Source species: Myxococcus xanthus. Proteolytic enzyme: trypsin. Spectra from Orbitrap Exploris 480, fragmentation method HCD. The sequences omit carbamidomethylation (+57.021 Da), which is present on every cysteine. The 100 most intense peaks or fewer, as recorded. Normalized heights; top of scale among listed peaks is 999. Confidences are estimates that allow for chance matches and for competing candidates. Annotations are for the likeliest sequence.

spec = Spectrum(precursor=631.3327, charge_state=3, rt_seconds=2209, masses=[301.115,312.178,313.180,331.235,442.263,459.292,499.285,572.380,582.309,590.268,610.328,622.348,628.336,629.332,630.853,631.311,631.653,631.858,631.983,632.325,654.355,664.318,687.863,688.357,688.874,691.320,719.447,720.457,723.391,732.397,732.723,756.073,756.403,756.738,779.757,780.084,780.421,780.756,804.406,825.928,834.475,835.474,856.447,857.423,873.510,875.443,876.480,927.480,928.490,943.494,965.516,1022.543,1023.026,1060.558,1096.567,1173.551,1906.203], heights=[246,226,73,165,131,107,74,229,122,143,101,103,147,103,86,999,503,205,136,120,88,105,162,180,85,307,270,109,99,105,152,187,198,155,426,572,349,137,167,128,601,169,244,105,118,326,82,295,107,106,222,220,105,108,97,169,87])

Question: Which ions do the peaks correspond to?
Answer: 331.235 y3 +LAK, 459.292 y4 +Q, 572.380 y5 +L, 719.447 y6 +F, 834.475 y7 +D, 965.516 y8 +M, 499.285 b5, 628.336 b6 +E, 856.447 b8 +LD, 927.480 b9 +A, 1173.551 b11 +MD, 442.263 y4-NH3, 688.357 y12-H2O^2, 610.328 b6-H2O, 720.457 y6 M+1, 835.474 y7 M+1, 928.490 b9 M+1

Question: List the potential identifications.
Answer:
  AKGLEELDAMDFLQLAK, 0.99

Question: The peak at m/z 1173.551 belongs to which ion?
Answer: m/z 1173.551 is assigned as b11, that is, the first 11 residues (AKGLEELDAMD), charge 1+.